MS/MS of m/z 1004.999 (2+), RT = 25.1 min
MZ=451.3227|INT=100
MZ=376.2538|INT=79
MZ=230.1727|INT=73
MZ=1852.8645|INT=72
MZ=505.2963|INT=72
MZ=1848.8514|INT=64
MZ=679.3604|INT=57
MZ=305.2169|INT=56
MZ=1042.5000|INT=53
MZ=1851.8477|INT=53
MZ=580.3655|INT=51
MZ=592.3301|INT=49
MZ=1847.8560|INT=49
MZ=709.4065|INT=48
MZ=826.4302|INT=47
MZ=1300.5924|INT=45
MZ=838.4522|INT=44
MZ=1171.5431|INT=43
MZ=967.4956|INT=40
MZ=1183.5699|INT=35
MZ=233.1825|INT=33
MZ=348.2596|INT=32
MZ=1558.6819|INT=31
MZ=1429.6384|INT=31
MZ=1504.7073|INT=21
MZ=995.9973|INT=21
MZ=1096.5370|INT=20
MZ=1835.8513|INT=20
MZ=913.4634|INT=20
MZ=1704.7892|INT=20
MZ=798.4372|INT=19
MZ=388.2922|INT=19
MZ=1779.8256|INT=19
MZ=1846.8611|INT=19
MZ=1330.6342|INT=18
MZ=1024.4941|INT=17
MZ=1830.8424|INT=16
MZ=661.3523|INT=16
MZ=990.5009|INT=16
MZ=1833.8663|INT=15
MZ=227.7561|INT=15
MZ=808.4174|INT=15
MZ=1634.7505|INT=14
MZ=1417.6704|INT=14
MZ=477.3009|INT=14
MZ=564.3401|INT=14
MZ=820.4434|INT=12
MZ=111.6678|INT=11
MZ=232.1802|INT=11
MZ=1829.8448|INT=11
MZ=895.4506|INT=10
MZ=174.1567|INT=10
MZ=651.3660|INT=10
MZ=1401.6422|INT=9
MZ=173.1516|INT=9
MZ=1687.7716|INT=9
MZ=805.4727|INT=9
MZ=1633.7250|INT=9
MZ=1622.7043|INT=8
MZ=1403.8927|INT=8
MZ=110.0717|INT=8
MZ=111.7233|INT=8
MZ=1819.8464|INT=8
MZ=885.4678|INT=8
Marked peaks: cleaved tag = 305.2169 | a1 = 348.2596 | b1 = 376.2538 | y1 = 451.3227 | a2 = 477.3009 | b2 = 505.2963 | y2 = 580.3655 | b3 = 592.3301 | a4 = 651.3660 | b4-H2O = 661.3523 | b4 = 679.3604 | y3 = 709.4065 | a5 = 798.4372 | b5-H2O = 808.4174 | y4-H2O = 820.4434 | b5 = 826.4302 | y4 = 838.4522 | a6 = 885.4678 | b6-H2O = 895.4506 | b6 = 913.4634 | y5 = 967.4956 | p-H2O 2+ = 995.9973 | b7-H2O = 1024.4941 | b7 = 1042.5000 | y6 = 1096.5370 | b8 = 1171.5431 | y7 = 1183.5699 | b9 = 1300.5924 | y8 = 1330.6342 | a10 = 1401.6422 | y9 = 1417.6704 | b10 = 1429.6384 | y10 = 1504.7073 | b11 = 1558.6819
Best hit: (+304.21)-AESSFSEEEEEK(+304.21) (0.99)
Chemical formula: C73[13C]14H135N15[15N]4O34; Cleavages seen: 11 of 11; From protein: COMM domain-containing protein 10 (COMMD10, Q9Y6G5); Position in protein: 45-56; Species: Homo sapiens; Measured neutral mass: 2007.983 Da

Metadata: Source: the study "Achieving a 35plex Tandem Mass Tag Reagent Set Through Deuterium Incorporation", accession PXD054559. Sample source (organism): Homo sapiens. Sample conditions: material: cells. Proteolytic enzyme: trypsin. Fragment ions were generated by HCD.